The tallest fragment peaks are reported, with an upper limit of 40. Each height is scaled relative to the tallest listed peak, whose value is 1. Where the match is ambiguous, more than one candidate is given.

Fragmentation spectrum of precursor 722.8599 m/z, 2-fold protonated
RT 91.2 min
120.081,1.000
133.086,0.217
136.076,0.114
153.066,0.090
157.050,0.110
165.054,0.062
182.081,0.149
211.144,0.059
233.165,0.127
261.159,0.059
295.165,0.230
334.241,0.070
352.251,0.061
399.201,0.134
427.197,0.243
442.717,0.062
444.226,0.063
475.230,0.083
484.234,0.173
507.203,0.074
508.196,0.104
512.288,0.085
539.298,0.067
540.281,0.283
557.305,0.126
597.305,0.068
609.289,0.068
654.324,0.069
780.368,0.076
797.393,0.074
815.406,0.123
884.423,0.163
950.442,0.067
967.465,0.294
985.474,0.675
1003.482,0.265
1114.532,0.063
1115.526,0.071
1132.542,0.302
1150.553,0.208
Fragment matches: 182.081 (y1+), 295.165 (y2+), 444.226 (b4+), 557.305 (b5+), 815.406 (b9+), 1003.482 (b11+), 1150.553 (b12+), 427.197 (b4-NH3+), 539.298 (b5-H2O+), 540.281 (b5-NH3+), 597.305 (b6-NH3+), 654.324 (b7-NH3+), 797.393 (b9-H2O+), 884.423 (b10-H2O+), 985.474 (b11-H2O+), 1132.542 (b12-H2O+), 233.165 (internal-FI-CO), 261.159 (internal-FI), 120.081 (imm(F)), 136.076 (imm(Y))
Ranked matches:
* QPFAIGGSGSTFIY 90%
Mods: none
Formula: C68H97N15O20
Calculated mass: 1443.7034 Da
Error: +1.3 ppm
Matched intensity: 69%
Backbone bonds with an ion: 6 of 13
From protein: Proteasome subunit beta type-9 (PSMB9, P28065)
Residues: 142-155
Taxon: Homo sapiens

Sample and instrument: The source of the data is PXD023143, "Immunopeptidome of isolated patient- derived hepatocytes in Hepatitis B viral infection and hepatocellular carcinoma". Source species: Homo sapiens. Conditions of this sample: extract: HLA-I bound peptides (immunoprecipitation). Digestion: none; peptides measured without protease treatment. Fragmentation was carried out by HCD, with Orbitrap Fusion Lumos as the instrument.